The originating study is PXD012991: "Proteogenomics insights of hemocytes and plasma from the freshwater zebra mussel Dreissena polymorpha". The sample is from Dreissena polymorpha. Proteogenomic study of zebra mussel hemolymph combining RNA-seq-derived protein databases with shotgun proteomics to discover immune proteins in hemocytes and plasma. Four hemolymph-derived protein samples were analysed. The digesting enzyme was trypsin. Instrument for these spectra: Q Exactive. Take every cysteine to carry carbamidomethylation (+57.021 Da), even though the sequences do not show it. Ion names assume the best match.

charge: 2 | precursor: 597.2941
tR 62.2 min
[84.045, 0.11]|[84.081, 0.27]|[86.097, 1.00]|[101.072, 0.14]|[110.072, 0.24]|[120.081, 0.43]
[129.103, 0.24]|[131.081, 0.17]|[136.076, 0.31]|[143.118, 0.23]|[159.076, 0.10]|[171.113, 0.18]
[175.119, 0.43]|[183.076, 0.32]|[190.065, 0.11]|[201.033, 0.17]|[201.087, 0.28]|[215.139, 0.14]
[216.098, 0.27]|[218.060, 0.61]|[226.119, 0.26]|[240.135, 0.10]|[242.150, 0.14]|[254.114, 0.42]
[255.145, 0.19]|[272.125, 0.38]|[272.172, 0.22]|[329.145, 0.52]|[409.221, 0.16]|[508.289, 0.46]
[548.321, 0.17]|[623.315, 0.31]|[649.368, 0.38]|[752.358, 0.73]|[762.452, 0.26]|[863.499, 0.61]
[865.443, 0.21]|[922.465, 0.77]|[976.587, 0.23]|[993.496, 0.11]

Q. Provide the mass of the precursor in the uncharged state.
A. Multiplying (m/z − 1.00728) by 2 gives a neutral mass of 1192.574 Da.

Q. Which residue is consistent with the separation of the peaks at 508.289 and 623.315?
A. The residue mass of aspartate (D) is 115.027, which matches the gap of 115.026.

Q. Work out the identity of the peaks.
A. y1 175.119, y3 409.221, y4 508.289, y5 623.315, y6 752.358, y7 865.443, y8 922.465, y9 993.496, b2 201.087, b3 272.125, b4 329.145, b2-H2O 183.076, b3-H2O 254.114, internal SA-CO 131.081, internal GI-CO 143.118, internal SA 159.076, internal GI 171.113, internal SAG 216.098, internal AGI 242.150, E-H2O immonium 84.045, L/I immonium 86.097, Y immonium 136.076

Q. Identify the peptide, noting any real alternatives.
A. (+42.01)-ASAGIEDVYAR [very high, 99%]
Looks chimeric with: GCITLTYLPR [z=2] - b2 218.060, y2 272.172, y4 548.321, y5 649.368, y6 762.452, y7 863.499, y8 976.587